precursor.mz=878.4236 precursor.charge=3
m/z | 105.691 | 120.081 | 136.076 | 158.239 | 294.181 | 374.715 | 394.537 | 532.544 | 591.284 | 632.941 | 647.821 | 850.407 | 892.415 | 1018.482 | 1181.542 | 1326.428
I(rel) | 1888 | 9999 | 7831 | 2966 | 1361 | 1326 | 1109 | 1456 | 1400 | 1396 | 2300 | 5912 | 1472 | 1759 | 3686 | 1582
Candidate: LPSTGEGTQFYLFENVDNAQQFK
Certainty: 60%
Other possibilities: none of these - 40%
Precursor neutral mass: 2632.249 Da
Matched peaks: 120.081 = imm(F) | 136.076 = imm(Y) | 294.181 = y2 | 850.407 = y7 | 1018.482 = b10 | 1181.542 = b11

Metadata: The sample was sourced from Homo sapiens. Digestion of the proteins employed trypsin. The instrument was Q Exactive. Note that fragments of known charge are reported as if singly charged.